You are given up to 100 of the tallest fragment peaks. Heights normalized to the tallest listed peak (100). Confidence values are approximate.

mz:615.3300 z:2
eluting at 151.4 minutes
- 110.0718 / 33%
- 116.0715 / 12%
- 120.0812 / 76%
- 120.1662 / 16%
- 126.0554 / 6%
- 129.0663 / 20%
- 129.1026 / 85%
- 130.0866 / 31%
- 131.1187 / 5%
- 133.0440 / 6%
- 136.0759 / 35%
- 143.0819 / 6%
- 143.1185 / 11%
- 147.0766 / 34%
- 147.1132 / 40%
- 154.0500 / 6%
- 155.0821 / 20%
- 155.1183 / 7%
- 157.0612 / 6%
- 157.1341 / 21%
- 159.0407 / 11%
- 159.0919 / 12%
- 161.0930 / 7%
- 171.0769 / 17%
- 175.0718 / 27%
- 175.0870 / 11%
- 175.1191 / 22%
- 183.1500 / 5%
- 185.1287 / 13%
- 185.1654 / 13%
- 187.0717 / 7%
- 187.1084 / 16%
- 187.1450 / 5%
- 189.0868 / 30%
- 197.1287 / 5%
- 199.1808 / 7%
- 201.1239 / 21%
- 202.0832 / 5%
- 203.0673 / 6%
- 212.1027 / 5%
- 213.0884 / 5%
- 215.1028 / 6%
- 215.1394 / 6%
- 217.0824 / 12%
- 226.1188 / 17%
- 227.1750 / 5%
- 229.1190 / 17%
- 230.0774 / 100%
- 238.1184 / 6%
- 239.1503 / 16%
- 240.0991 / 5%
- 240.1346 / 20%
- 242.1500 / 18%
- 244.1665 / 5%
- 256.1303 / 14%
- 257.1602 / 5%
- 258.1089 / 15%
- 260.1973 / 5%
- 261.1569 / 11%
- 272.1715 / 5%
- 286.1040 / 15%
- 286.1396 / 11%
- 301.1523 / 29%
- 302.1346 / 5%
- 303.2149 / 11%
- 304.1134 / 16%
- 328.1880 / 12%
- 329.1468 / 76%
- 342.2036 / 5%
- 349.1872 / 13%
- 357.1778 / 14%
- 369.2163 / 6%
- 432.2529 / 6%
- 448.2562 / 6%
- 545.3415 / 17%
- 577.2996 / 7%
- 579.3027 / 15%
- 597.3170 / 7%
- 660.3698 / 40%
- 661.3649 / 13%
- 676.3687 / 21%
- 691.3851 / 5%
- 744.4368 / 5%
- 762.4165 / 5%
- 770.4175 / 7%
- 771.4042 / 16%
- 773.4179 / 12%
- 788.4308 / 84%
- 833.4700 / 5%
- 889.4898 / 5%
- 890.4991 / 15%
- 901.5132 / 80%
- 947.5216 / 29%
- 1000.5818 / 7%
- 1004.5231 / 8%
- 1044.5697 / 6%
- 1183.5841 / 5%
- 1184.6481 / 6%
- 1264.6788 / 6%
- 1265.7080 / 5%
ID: (carb)-DAVIQDLERK 99%
Precursor error: +3.5 ppm; Explained intensity: 39%; Bond coverage: 8 of 9; Protein: Palladin (PALLD, Q8WX93); Taxon: Homo sapiens; Precursor neutral mass: 1228.645 Da; Stretches of unproven order: L7-E8
What each peak is: 230.0774 (b2) | 129.1026 (y1-H2O) | 788.4308 (y6) | 901.5132 (y7) | 329.1468 (b3) | 660.3698 (y5) | 147.1132 (y1) | 130.0866 (y1-NH3) | 301.1523 (a3) | 545.3415 (y4) | 771.4042 (y6-NH3) | 357.1778 (IQD internal) | 303.2149 (y2) | 159.0407 (b1) | 1000.5818 (y8) | 770.4175 (y6-H2O) | 202.0832 (a2)

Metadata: Species sampled: Homo sapiens. The sample: strain: HEK293T; material: cells; method: Q Exactive, data-dependent MS/MS. Protease: trypsin. For these spectra the fragmentation method was HCD.